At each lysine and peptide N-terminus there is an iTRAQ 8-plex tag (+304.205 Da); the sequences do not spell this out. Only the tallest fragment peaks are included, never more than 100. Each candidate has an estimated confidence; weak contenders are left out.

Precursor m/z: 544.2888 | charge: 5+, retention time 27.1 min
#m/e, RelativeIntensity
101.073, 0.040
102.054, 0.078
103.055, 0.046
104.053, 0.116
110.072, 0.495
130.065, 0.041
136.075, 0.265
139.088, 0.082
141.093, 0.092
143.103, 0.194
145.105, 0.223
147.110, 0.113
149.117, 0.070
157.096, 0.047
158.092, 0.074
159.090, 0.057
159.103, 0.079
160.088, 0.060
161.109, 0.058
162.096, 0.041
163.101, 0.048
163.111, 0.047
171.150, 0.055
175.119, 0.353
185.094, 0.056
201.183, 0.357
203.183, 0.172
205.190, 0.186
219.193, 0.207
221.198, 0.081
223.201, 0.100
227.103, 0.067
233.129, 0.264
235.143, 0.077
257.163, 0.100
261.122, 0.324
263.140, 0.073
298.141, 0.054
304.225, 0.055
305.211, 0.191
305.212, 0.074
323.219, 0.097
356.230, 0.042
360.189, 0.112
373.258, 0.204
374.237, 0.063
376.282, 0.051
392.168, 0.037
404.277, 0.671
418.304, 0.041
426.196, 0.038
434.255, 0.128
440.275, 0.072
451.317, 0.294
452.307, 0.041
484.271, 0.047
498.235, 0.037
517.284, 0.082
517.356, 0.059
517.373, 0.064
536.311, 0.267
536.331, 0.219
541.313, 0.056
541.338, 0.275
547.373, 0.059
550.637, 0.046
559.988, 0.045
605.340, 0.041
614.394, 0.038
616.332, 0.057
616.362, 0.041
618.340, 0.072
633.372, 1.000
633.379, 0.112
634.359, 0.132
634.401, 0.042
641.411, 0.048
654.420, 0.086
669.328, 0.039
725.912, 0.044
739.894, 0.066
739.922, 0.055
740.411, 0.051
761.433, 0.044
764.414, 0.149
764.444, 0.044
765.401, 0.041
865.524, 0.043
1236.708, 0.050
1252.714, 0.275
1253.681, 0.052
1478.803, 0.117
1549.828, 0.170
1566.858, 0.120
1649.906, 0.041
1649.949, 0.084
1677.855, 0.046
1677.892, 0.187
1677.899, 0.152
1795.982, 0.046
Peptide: EKDRDPEAQFEMPYVVR (99%)
Modifications: only the fixed ones | Chemical formula: C106[13C]14H189N31[15N]2O36S | Error: -1.0 ppm | Matched intensity: 34% | Bonds covered: 10 of 16 | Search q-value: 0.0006 | Protein: Protein arginine N-methyltransferase 5 (PRMT5, A0ABI7XKM1) | Protein positions: 489-505 | Protein's organism: Felis catus | Neutral mass: 2716.408 Da
Interpreted peaks:
immonium E	102.054
immonium M	104.053
immonium Y	136.075
y1-NH3	158.092
y1	175.119
y2-NH3	257.163
internal PEA	298.141
cleaved tag	305.212
y3-NH3	356.230
internal PYV	360.189
y3	373.258
internal PEAQ	426.196
b1	434.255
b8^3	517.284
y4	536.311
b5-NH3^2	618.340
y5	633.372
b7^2	739.894
y6	764.414
b5	1252.714
b7	1478.803
b8	1549.828
a9	1649.906
b9	1677.899

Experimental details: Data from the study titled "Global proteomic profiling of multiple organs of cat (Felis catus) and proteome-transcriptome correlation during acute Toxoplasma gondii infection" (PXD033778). The biological source of the sample is Felis catus. The sample: time: 7 days post-infection. Peptides were generated by digestion with trypsin. Instrument | TripleTOF 5600.